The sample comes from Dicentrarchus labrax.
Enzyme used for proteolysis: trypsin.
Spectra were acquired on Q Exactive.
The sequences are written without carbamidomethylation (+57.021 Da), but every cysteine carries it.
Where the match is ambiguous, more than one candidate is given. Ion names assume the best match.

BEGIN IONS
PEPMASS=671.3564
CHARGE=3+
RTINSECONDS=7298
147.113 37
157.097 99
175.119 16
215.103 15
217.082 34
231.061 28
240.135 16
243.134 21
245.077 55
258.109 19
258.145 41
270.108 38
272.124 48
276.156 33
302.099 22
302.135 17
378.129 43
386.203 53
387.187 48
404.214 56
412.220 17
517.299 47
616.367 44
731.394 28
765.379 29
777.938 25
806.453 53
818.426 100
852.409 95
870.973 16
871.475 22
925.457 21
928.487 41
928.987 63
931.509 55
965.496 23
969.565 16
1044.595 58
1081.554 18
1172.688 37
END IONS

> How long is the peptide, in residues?
19 residues.

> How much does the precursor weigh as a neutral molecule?
A neutral mass of 2011.047 Da follows from (m/z − 1.00728) × 3.

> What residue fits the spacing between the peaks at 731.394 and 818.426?
That is a gap of 87.032, so it matches serine (S) (residue mass 87.032).

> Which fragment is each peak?
- y1, 147.113
- b2, 157.097
- int VD, 215.103
- int DE-CO, 217.082
- int DE, 245.077
- int QE, 258.109
- y2-H2O, 258.145
- int GPD, 270.108
- b3, 272.124
- y2, 276.156
- int DEG, 302.099
- int SDV, 302.135
- y3-H2O, 386.203
- y3-NH3, 387.187
- y3, 404.214
- y4, 517.299
- y5, 616.367
- y6, 731.394
- y14++, 777.938
- y15++, 806.453
- y7, 818.426
- y16++, 870.973
- y16++ isotope, 871.475
- y17++, 928.487
- y17++ isotope, 928.987
- y8, 931.509
- y9, 1044.595
- b11, 1081.554
- y10, 1172.688

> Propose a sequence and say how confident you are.
GVDEGPDGLKLISDVIQEK
Conf.: 99%
Likely interfering peptide: DDFLSFVDEQK (2+), giving b2 231.061, b3 378.129, y6 765.379, y7 852.409, y8 965.496